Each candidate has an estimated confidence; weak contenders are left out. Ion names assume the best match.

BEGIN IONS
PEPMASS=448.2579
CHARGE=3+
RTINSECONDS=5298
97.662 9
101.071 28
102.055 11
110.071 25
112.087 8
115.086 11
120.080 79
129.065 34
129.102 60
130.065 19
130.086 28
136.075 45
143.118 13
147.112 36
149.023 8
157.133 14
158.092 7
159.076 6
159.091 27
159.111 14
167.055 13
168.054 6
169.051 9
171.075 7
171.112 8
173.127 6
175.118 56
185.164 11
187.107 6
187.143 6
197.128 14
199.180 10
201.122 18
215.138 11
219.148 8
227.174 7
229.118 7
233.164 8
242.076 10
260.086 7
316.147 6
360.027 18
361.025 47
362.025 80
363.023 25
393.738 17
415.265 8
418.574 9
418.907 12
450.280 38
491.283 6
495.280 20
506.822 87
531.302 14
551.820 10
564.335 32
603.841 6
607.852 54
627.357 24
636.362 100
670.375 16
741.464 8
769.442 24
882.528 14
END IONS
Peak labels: 101.07 (a2), 112.09 (imm R-17), 129.07 (b2), 158.09 (y1-17), 159.09 (imm W), 175.12 (y1), 199.18 (int(LL-28)), 201.12 (int(DL-28)), 227.17 (int(LL)), 229.12 (int(DL)), 242.08 (int(GSD-18)), 260.09 (int(GSD)), 316.15 (int(SDL)), 393.74 (y6^2+), 450.28 (y7^2+), 506.82 (y8^2+), 531.30 (y4), 564.34 (y9^2+), 607.85 (y10^2+), 627.36 (y11-18^2+), 636.36 (y11^2+), 670.38 (y5-17), 769.44 (y6-17), 882.53 (y7-17)
Assignment: AGSDLLVRAWVR
How sure: near certain
Modifications: none; Share of listed intensity explained: 47%; Backbone bonds with an ion: 8 of 11; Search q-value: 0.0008; Order taken from the database: V7-R8, A9-V11

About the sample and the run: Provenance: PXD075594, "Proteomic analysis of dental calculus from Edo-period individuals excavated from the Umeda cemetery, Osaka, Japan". The protease used was trypsin. The mass spectrometer used was Q Exactive Plus, with HCD as the fragmentation method.